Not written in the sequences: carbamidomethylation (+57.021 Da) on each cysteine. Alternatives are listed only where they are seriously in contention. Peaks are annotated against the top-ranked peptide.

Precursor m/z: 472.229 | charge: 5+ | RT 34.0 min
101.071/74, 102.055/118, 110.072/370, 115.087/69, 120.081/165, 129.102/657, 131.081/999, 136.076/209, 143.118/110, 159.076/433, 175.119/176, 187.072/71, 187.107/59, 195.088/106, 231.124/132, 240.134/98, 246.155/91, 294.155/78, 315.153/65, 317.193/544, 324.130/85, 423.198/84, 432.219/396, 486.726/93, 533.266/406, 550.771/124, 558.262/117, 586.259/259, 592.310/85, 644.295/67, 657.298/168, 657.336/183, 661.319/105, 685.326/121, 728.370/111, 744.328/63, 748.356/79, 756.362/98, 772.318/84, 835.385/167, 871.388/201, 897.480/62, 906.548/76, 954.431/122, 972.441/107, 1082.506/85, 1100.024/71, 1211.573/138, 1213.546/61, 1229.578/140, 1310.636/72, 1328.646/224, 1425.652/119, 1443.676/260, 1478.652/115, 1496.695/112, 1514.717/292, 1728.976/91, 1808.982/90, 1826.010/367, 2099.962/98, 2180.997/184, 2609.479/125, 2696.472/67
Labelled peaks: 101.071 (Imm-Q); 102.055 (Imm-E); 110.072 (Imm-H); 131.081 (a2); 136.076 (Imm-Y); 159.076 (b2); 175.119 (y1); 187.072 (internal AD); 195.088 (internal GH); 240.134 (b3-H2O); 246.155 (y2); 294.155 (internal VGH); 317.193 (y3); 324.130 (internal GHE); 423.198 (internal VGHE); 432.219 (y4); 486.726 (y9++); 533.266 (y5); 550.771 (y10++); 644.295 (y6-NH3); 661.319 (y6); 744.328 (b7); 748.356 (y7); 835.385 (y8); 954.431 (y9-H2O); 972.441 (y9); 1100.024 (y20++); 1211.573 (y11-H2O); 1229.578 (y11); 1310.636 (y12-H2O); 1328.646 (y12); 1425.652 (y13-H2O); 1443.676 (y13); 1496.695 (y14-H2O); 1514.717 (y14); 2099.962 (y19); 2180.997 (y20-H2O)
Assignment: SAVGHEYVADVEKHSSQTDAAR - 99%
Modifications: none
Elemental formula: C98H153N31O37
Monoisotopic mass: 2356.1044 Da
Intensity explained: 65%
Cleavages seen: 17 of 21
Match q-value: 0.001
Neutral mass: 2356.109 Da

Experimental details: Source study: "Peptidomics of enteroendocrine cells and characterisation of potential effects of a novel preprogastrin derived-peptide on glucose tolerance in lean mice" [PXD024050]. The sample was obtained from Mus musculus. The analysis was done without digesting the sample with a protease. The instrument used was Q Exactive.